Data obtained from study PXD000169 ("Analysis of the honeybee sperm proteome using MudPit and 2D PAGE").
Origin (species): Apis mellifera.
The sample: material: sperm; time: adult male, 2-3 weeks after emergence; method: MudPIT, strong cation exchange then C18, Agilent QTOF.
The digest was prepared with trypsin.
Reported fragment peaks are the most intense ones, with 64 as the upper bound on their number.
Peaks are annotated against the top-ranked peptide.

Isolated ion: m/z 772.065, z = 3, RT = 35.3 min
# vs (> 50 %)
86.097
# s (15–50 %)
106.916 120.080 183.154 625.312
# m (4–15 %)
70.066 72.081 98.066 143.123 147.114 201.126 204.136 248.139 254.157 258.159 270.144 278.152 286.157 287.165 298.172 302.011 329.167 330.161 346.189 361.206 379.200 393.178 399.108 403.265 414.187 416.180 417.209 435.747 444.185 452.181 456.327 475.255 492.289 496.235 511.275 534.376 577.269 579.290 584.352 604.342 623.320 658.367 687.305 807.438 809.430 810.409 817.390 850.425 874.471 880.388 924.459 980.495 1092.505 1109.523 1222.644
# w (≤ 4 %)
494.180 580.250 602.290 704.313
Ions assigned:
70.066	imm. P
72.081	imm. V
86.097	imm. L/I
120.080	imm. F
147.114	y1
201.126	b2
278.152	y2
361.206	y3-H2O
379.200	y3
416.180	NDSV internal
475.255	y4-NH3
492.289	y4
623.320	y5
625.312	b6
704.313	b7-H2O
809.430	y7
924.459	y8
1092.505	y10-NH3
1109.523	y10
1222.644	y11
Top hit: LSGGFYPISGILANDSVMLTMK, confident, 99%
Mods: none
Monoisotopic mass: 2313.1749 Da
Protein: Ornithine aminotransferase, mitochondrial (410582, A0A7M7IW91)
Location: 344-365
Species: Apis mellifera
Residues the ladder does not order: L1-S2, G3-Y6, P7-I11, A13-N14, S16-V17